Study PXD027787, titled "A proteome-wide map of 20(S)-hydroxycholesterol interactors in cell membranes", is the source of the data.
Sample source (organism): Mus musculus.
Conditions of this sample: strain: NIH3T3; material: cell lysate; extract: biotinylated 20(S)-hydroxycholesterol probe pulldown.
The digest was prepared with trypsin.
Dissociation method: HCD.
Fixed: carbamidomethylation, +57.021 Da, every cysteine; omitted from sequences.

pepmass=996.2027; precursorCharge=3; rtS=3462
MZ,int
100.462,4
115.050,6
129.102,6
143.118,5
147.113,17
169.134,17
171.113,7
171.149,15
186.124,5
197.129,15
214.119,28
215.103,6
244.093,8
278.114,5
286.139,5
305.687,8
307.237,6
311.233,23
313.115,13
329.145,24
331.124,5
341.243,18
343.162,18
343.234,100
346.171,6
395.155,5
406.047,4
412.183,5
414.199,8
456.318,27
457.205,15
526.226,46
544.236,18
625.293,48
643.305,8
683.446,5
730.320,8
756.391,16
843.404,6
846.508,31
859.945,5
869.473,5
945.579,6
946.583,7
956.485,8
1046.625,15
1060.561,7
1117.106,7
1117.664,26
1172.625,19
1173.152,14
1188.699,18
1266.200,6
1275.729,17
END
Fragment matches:
* 147.113 = y1 +K
* 343.234 = y3 +PV
* 456.318 = y4 +L
* 683.446 = y6 +NL
* 846.508 = y7 +Y
* 945.579 = y8 +V
* 1046.625 = y9 +T
* 1117.664 = y10 +A
* 1188.699 = y11 +A
* 1275.729 = y12 +S
* 115.050 = b1 +(+43.01)-A
* 214.119 = b2 +V
* 329.145 = b3 +D
* 457.205 = b4 +Q
* 544.236 = b5 +S
* 643.305 = b6 +V
* 756.391 = b7 +L
* 869.473 = b8 +L
* 129.102 = y1-H2O
* 526.226 = b5-H2O
* 625.293 = b6-H2O
* 186.124 = a2
* 169.134 = internal PV-CO
* 197.129 = internal PV
* 215.103 = internal VD
* 244.093 = internal DQ
* 278.114 = internal YN
* 313.115 = internal DQS-H2O
* 331.124 = internal DQS
* 343.162 = internal VDQ
* 946.583 = y8 M+1
Suggested sequence: (+43.01)-AVDQSVLLM(+15.99)RPEAELSAATVYNLLPVK (fairly high)
Modified residues: carbamylation on the N-terminus and oxidation on M9
Precursor error: +0.6 ppm
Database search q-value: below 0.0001
Protein: Alpha-2-macroglobulin (A2M, Q7SIH1)
Taxon: Bos taurus
Precursor neutral mass: 2985.586 Da
Order taken from the database: M9-L15, N22-L23, P25-V26